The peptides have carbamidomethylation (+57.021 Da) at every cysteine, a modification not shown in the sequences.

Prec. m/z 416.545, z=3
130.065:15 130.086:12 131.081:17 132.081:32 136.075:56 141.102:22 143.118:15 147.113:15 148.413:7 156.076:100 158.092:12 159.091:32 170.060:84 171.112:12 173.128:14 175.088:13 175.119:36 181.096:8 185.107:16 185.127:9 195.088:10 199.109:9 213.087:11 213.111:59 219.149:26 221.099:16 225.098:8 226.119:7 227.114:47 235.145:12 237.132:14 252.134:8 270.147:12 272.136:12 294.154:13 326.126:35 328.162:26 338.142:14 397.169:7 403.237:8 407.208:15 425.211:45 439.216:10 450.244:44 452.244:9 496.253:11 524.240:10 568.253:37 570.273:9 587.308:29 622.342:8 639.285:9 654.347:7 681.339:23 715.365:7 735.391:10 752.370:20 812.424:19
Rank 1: MGHIELAAPTAH
How sure: 0.99
Alternative assignments: none close
Modified residues: none
Chemical formula: C54H86N16O16S
Theoretical neutral mass: 1246.6128 Da
Explained intensity: 37%
Bond coverage: 9 of 11
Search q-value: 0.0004
Source protein: DNA-directed RNA polymerase subunit beta' (rpoC, Q1LI21)
Protein positions: 102-113
Neutral mass: 1246.613 Da
Labelled peaks: 156.076 y1; 213.111 y4++; 227.114 y2; 252.134 internal APT-H2O; 270.147 internal APT; 326.126 b3; 328.162 y3; 407.208 y4-H2O; 425.211 y4; 439.216 b4; 496.253 y5; 568.253 b5; 681.339 b6; 752.370 b7

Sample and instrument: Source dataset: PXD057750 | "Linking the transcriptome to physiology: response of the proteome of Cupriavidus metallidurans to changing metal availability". Taxon: Cupriavidus metallidurans CH34. Cupriavidus metallidurans CH34 and its plasmid-free derivative AE104 were challenged with a toxic metal mix or starved of metals with EDTA and compared with untreated controls. Label-free bottom-up proteomics measured the proteome changes after 3 hours (1.5 cell duplications), in soluble and membrane fractions. Conditions of this sample: medium: Tris-buffered mineral salt medium with sodium gluconate. Protease for the digest: trypsin. Mass spectrometer: Orbitrap Exploris 480. Fragmentation method: HCD.